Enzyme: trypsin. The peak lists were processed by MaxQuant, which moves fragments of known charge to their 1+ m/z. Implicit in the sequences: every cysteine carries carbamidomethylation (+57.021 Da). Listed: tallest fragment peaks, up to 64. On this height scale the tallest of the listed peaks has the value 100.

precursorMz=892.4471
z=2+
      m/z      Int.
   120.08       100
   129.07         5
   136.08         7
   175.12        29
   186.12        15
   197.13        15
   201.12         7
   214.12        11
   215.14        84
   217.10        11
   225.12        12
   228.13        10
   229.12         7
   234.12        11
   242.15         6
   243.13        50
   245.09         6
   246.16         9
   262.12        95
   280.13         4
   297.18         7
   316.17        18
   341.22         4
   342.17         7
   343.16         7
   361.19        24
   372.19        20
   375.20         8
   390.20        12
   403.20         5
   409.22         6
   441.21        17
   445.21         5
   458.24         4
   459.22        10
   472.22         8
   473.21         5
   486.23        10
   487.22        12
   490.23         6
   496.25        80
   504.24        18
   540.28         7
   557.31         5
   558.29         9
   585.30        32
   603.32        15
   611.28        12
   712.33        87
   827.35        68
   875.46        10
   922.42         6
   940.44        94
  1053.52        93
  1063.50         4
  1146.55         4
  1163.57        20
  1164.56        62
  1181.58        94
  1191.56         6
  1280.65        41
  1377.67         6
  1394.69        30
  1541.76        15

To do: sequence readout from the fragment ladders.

At charge 2+, a precursor m/z of 892.4471 gives a neutral mass of 1782.880 Da.

Beginning at water plus a proton (19.018), read the y ions from the C-terminus:
y1 175.12: +156.10 = R
y2 246.16: +71.04 = A
y3 409.22: +163.06 = Y
y4 496.25: +87.03 = S
y5 611.28: +115.03 = D
y6 712.33: +101.05 = T
y7 827.35: +115.02 = D
y8 940.44: +113.09 = L/I
y9 1053.52: +113.08 = L/I
y10 1181.58: +128.06 = Q
y11 1280.65: +99.07 = V
y12 1394.69: +114.04 = N
y13 1541.76: +147.07 = F
Going from the last y ion to the whole peptide (MH+): 242.13 = a gap that could be E + L/I, or K + N

We read the b series from the N-terminus, starting from a proton (1.007):
b2 243.13: +242.12 = a gap that could be E + L/I, or K + N
b3 390.20: +147.07 = F
b4 504.24: +114.04 = N
b5 603.32: +99.08 = V

These singly charged ions give only part of the sequence: <242.12>FNVQLLDTDSYAR. I and L are not distinguished.

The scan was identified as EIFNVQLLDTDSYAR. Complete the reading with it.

EI accounts for the 242.12 gap (calc. 242.127).
The whole peptide comes to 1782.879 Da, against 1782.880 measured.

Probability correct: 99%
Marked peaks: imm. F at 120.08, imm. Y at 136.08, y1 at 175.12, internal-NV-CO at 186.12, internal-LD-CO at 201.12, internal-NV at 214.12, a2 at 215.14, b2-H2O at 225.12, internal-VQ at 228.13, internal-LD at 229.12, internal-FN-CO at 234.12, internal-QL at 242.15, b2 at 243.13, y2 at 246.16, internal-FN at 262.12, internal-VQL at 341.22, internal-FNV at 361.19, b3-H2O at 372.19, internal-IFN at 375.20, b3 at 390.20, y3 at 409.22, b4-H2O at 486.23, b4-NH3 at 487.22, y4 at 496.25, b4 at 504.24, b5-H2O at 585.30, b5 at 603.32, y5 at 611.28, y6 at 712.33, y7 at 827.35, y8-H2O at 922.42, y8 at 940.44, y9 at 1053.52, y10-H2O at 1163.57, y10-NH3 at 1164.56, y10 at 1181.58, y11 at 1280.65, y12-NH3 at 1377.67, y12 at 1394.69, y13 at 1541.76